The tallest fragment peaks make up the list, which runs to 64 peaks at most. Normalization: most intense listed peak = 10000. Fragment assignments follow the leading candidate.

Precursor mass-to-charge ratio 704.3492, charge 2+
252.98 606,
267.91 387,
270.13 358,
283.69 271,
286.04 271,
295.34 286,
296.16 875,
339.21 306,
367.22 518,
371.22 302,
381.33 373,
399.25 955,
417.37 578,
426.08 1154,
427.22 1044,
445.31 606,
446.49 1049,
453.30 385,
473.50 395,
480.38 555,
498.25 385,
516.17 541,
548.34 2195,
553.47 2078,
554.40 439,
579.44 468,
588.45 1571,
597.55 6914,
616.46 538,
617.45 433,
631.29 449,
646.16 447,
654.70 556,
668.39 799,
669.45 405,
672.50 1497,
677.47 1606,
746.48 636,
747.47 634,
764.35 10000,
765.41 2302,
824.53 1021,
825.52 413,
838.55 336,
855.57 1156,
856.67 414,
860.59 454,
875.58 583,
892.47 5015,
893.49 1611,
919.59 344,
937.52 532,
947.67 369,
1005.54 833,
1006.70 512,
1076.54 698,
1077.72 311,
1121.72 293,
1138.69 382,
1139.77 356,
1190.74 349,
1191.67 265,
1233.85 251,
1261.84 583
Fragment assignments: 399.25 is y(3)-H2O | 417.37 is y(3) | 498.25 is b(5)-H2O | 516.17 is b(5) | 548.34 is y(4) | 588.45 is y(10)-H2O++ | 597.55 is y(10)++ | 677.47 is y(5) | 764.35 is y(6) | 765.41 is y(6) M+1 | 860.59 is b(8) | 892.47 is y(7) | 893.49 is y(7) M+1 | 1005.54 is y(8) | 1006.70 is y(8) M+1
First choice: VDSTLKSEMQNR
Conf.: 0.99
Close rivals: nothing close
Modified residues: none
Molecular formula: C56H98N18O22S
Monoisotopic mass: 1406.6824 Da
Precursor error: +1.0 ppm
Explained intensity: 56%
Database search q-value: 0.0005
Precursor neutral mass: 1406.684 Da
Residues whose order the peaks leave open: V1-D2, S3-T4, Q10-R12

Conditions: Sample species: Bacillus subtilis subsp. subtilis str. 168. Recorded for this sample: strain: 168; material: cells; medium: LB; extract: anti-FLAG affinity pull-down, in-gel tryptic digest. Protease for the digest: trypsin. The instrument used was Q Exactive Plus. Fragments were measured at unit resolution, so match them within 0.5 m/z.